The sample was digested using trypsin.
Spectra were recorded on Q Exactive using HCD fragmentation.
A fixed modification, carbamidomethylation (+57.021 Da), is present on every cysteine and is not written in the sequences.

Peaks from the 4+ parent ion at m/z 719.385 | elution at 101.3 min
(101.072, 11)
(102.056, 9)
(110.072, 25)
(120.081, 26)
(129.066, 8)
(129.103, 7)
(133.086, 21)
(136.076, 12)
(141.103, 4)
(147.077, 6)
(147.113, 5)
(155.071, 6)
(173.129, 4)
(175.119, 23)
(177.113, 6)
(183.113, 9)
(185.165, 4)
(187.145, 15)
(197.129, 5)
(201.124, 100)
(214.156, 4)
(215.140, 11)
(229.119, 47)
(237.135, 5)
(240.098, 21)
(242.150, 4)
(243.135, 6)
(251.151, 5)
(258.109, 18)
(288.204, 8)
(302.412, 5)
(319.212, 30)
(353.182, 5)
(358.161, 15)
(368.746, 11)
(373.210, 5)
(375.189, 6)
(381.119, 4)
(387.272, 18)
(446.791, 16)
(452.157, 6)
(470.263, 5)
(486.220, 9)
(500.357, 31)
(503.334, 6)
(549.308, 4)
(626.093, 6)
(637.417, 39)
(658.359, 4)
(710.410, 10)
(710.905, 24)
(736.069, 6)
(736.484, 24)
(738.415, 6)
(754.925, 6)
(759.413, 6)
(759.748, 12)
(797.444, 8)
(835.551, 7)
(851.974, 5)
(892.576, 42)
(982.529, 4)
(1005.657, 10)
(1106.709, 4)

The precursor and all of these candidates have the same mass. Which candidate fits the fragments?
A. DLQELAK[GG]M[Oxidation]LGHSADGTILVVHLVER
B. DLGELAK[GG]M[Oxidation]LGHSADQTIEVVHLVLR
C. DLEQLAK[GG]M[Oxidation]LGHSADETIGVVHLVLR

C. Matched fragment ions of the b and y series: 7 for A, 11 for B and 21 for C.

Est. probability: 99%
Labelled peaks: a2 (201.12); b2 (229.12); y8 (892.58); y5 (637.42); y4 (500.36); y5(2+) (319.21); H immonium (110.07); y6 (736.48); y1 (175.12); int(EQ-18) (240.10); int(EQ) (258.11); y3 (387.27); y8(2+) (446.79); b3 (358.16); int(TI-28) (187.15); y20(3+)+i (759.75); y6(2+) (368.75); int(TI) (215.14); Q immonium (101.07); y9 (1005.66); b4 (486.22); E immonium (102.06); y2 (288.20); y7 (835.55); int(LE) (243.14); y9(2+) (503.33); y20(3+) (759.41); y14(2+) (754.93); int(TI-18) (197.13); y16(2+) (851.97); int(VH) (237.14); int(HL) (251.15); y15(3+) (549.31); int(QL-28) (214.16); int(QL) (242.15); y10 (1106.71)